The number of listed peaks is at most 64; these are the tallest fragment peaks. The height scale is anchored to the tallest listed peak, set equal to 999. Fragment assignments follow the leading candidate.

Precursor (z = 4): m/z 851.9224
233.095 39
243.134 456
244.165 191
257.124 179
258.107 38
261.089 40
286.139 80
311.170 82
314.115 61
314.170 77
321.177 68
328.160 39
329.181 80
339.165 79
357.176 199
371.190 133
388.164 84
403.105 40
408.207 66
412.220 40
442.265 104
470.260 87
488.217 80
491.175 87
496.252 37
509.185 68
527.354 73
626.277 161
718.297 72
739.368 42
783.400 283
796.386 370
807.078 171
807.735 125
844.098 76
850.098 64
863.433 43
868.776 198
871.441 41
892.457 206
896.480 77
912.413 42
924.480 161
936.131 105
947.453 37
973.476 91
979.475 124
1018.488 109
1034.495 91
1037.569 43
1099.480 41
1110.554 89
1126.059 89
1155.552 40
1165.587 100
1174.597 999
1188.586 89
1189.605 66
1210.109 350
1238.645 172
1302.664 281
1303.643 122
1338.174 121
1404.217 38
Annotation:
m/z 321.18: y3
m/z 408.21: y4
m/z 626.28: y6
m/z 739.37: y7
m/z 796.39: y8
m/z 924.48: y9
m/z 1037.57: y10
m/z 1238.65: y12
m/z 896.48: y17++
m/z 1126.06: y21++
m/z 1174.60: y22++
m/z 783.40: y22+++
m/z 1210.11: y23++
m/z 807.08: y23+++
m/z 1302.66: y25++
m/z 868.78: y25+++
m/z 1338.17: y26++
m/z 892.46: y26+++
m/z 936.13: y27+++
m/z 243.13: b2
m/z 314.17: b3
m/z 371.19: b4
m/z 470.26: b5
m/z 1034.50: b20++
m/z 1165.59: y22-H2O++
m/z 912.41: b18-NH3++
m/z 442.27: a5
m/z 233.10: internal EM-CO
m/z 257.12: internal AGQ
m/z 258.11: internal QE
m/z 261.09: internal EM
m/z 286.14: internal GVE
m/z 328.16: internal AGQA
m/z 357.18: internal EAGV
m/z 388.16: internal MAGQ
Best match: LEAGVEMAGQAPSQEDRAQVVSNLKGISMSSSK
Assignment confidence: confident
Competing matches: nothing close
Chemical formula: C140H238N42O52S2
Calculated monoisotopic mass: 3403.6712 Da
Error: -3.1 ppm
Intensity explained: 72%
Backbone bonds with an ion: 20 of 32
Organism: Homo sapiens
Measured neutral mass: 3403.660 Da

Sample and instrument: The sample under study is from Homo sapiens. Sample conditions: clinical group: rheumatoid arthritis; material: CD8+ T cells; method: LC-MS/MS Q Exactive. Ion dissociation was performed by HCD.